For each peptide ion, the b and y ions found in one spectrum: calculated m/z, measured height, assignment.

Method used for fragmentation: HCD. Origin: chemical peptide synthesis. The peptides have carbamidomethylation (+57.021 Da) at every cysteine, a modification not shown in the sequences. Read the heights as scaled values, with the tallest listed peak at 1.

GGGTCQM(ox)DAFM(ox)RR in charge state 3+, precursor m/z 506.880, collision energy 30
115.050 0.239 "b2"; 172.072 0.109 "b3"; 175.119 0.109 "y1"; 273.119 0.076 "b4"; 348.684 0.348 "y5^2"; 406.198 0.109 "y6^2"; 479.715 0.185 "y7^2"; 543.745 0.522 "y8^2"; 623.760 1.000 "y9^2"; 674.284 0.217 "y10^2"
696.361 0.054 "y5"; 702.794 0.304 "y11^2"

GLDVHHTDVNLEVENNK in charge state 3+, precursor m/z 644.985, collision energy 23
147.113 0.120 "y1"; 171.113 0.120 "b2"; 261.156 0.040 "y2"; 286.140 0.080 "b3"; 375.199 0.090 "y3"; 380.690 0.030 "b7^2"; 423.222 0.090 "y7^2"; 438.204 0.360 "b8^2"; 480.243 0.050 "y8^2"; 487.738 0.330 "b9^2"
504.241 0.290 "y4"; 522.267 0.040 "b5"; 544.760 1.000 "b10^2"; 601.302 0.850 "b11^2"; 603.310 0.760 "y5"; 659.326 0.050 "b6"; 665.823 0.720 "b12^2"; 706.344 0.130 "y12^2"; 715.357 0.180 "b13^2"; 732.352 0.920 "y6"
774.874 0.150 "y13^2"; 779.878 0.040 "b14^2"; 824.408 0.130 "y14^2"; 836.900 0.050 "b15^2"; 845.436 0.360 "y7"; 881.921 0.220 "y15^2"; 959.479 0.250 "y8"; 974.469 0.180 "b9"; 1088.512 0.120 "b10"; 1201.596 0.040 "b11"

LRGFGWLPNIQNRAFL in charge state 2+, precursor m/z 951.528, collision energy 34
132.102 0.020 "y1"; 270.192 0.120 "b2"; 279.170 0.060 "y2"; 327.214 0.040 "b3"; 506.309 0.040 "y4"; 531.304 0.040 "b5"; 620.352 0.040 "y5"; 717.383 0.080 "b6"; 748.410 0.070 "y6"; 776.928 0.250 "b13^2"
812.447 0.030 "b14^2"; 830.467 0.410 "b7"; 861.494 0.030 "y7"; 885.981 0.050 "b15^2"; 894.986 1.000 "y15^2"; 975.537 0.040 "y8"; 1041.563 0.100 "b9"; 1072.590 0.610 "y9"; 1154.647 0.070 "b10"; 1185.674 0.150 "y10"
1282.705 0.080 "b11"; 1396.748 0.040 "b12"; 1428.775 0.070 "y12"; 1632.865 0.180 "y14"

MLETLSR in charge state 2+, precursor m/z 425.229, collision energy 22
175.119 0.020 "y1"; 245.132 0.300 "b2"; 262.151 0.040 "y2"; 359.708 0.040 "y6^2"; 374.174 0.050 "b3"; 375.235 0.050 "y3"; 476.283 0.240 "y4"; 588.306 0.020 "b5"; 605.325 1.000 "y5"; 718.409 0.310 "y6"